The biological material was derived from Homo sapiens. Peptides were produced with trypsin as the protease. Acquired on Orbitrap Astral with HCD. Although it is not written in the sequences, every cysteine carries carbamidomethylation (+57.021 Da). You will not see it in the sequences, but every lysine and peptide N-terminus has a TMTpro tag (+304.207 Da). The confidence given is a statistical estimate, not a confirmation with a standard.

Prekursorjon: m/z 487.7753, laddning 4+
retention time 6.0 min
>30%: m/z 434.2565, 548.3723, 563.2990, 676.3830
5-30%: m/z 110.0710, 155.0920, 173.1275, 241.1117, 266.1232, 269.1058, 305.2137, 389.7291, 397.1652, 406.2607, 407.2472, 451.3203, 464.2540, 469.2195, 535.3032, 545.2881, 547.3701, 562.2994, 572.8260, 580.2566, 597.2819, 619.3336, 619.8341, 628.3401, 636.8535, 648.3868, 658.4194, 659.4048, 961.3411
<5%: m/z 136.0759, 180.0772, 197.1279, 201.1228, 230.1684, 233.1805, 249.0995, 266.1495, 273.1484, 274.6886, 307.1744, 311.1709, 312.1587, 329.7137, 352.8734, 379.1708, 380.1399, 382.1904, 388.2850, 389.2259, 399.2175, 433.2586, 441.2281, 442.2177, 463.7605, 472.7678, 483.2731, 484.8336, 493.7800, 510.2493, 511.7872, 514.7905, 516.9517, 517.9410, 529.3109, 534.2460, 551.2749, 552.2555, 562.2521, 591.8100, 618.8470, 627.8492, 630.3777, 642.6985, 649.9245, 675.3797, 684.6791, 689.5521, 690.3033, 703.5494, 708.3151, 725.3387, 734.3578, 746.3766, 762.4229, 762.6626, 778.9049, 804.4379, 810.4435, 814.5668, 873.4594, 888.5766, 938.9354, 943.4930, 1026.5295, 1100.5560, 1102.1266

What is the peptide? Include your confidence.
  EELQSLMHQPK | 99%

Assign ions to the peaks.
m/z 110.0710: imm. H
m/z 173.1275: internal SL-CO
m/z 201.1228: internal SL
m/z 241.1117: internal MH-CO
m/z 266.1232: internal HQ
m/z 269.1058: internal MH
m/z 274.6886: y2++
m/z 305.2137: tag ion
m/z 382.1904: internal LMH
m/z 397.1652: internal MHQ
m/z 406.2607: a1+
m/z 407.2472: y4++
m/z 434.2565: b1+
m/z 451.3203: y1+
m/z 464.2540: y5-NH3++
m/z 469.2195: internal SLMH
m/z 472.7678: y5++
m/z 483.2731: precursor-H2O++++
m/z 510.2493: internal LMHQ
m/z 529.3109: y6++
m/z 535.3032: a2+
m/z 545.2881: b2-H2O+
m/z 548.3723: y2+
m/z 563.2990: b2+
m/z 572.8260: y7++
m/z 627.8492: y8-H2O++
m/z 628.3401: y8-NH3++
m/z 636.8535: y8++
m/z 648.3868: a3+
m/z 658.4194: y3-H2O+
m/z 659.4048: y3-NH3+
m/z 676.3830: b3+
m/z 804.4379: b4+
m/z 873.4594: b5-H2O+